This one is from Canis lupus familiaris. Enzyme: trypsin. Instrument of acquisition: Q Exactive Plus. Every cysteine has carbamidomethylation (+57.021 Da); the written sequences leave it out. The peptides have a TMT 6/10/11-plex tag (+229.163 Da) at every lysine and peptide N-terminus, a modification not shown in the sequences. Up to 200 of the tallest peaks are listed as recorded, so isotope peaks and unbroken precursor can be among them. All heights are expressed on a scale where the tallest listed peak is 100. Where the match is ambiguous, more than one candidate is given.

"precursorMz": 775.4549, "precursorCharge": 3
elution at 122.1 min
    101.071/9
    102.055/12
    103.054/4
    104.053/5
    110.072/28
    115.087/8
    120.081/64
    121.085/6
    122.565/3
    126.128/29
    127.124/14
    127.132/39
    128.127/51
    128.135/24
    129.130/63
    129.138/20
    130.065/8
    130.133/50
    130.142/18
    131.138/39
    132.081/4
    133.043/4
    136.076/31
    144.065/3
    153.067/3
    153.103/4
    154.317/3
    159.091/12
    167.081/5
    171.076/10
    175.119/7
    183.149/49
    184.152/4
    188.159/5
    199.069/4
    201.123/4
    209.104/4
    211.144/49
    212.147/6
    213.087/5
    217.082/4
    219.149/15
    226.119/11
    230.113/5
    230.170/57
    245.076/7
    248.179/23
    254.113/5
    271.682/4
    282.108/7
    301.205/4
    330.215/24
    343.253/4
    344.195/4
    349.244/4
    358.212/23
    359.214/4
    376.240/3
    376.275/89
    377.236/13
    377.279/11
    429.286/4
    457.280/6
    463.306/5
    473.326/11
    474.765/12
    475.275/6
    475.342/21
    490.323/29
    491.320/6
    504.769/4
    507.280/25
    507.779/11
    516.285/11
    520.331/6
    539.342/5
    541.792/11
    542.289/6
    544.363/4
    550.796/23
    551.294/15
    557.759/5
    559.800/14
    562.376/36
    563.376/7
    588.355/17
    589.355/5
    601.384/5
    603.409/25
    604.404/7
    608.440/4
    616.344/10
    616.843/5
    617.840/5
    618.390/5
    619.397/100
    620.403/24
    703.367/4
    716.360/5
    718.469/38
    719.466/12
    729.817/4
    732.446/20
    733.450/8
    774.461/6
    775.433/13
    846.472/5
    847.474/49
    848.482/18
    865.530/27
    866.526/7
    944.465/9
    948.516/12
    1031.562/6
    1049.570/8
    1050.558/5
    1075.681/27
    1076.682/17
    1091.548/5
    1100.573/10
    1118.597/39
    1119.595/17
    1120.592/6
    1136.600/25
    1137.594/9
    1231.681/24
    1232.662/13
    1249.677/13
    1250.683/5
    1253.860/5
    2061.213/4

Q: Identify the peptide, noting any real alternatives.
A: FILEDTTSLPLFVGSVK
Posterior probability: 99%

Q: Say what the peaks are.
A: imm(E) (102.055), imm(F) (120.081), imm(F) isotope (121.085), tag reporter (126.128), tag reporter (127.124), tag reporter (127.132), tag reporter (128.127), tag reporter (128.135), tag reporter (129.130), tag reporter (129.138), tag reporter (130.133), tag reporter (130.142), tag reporter (131.138), int LP-CO (183.149), int LP-CO isotope (184.152), int DT-H2O (199.069), int SL (201.123), int LP (211.144), int LP isotope (212.147), int DT (217.082), cleaved tag (230.170), int ED (245.076), a1+ (349.244), int PLF (358.212), int PLF isotope (359.214), y1+ (376.275), b1+ (377.236), y1+ isotope (377.279), int PLFV (457.280), y2+ (475.342), b2+ (490.323), y3-H2O+ (544.363), y3+ (562.376), y3+ isotope (563.376), y4-H2O+ (601.384), b3+ (603.409), y4+ (619.397), y4+ isotope (620.403), y5+ (718.469), y5+ isotope (719.466), b4+ (732.446), b4+ isotope (733.450), b5+ (847.474), b5+ isotope (848.482), y6+ (865.530), y6+ isotope (866.526), b6+ (948.516), b7-H2O+ (1031.562), b7+ (1049.570), y8+ (1075.681), y8+ isotope (1076.682), b8-H2O+ (1118.597), b8-H2O+ isotope (1119.595), b8-H2O+ 2nd isotope (1120.592), b8+ (1136.600), b8+ isotope (1137.594), b9-H2O+ (1231.681), b9+ (1249.677), b9+ isotope (1250.683)

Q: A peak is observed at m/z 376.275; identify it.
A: That's y1+ at m/z 376.275, in other words the last residue (K), charge 1+.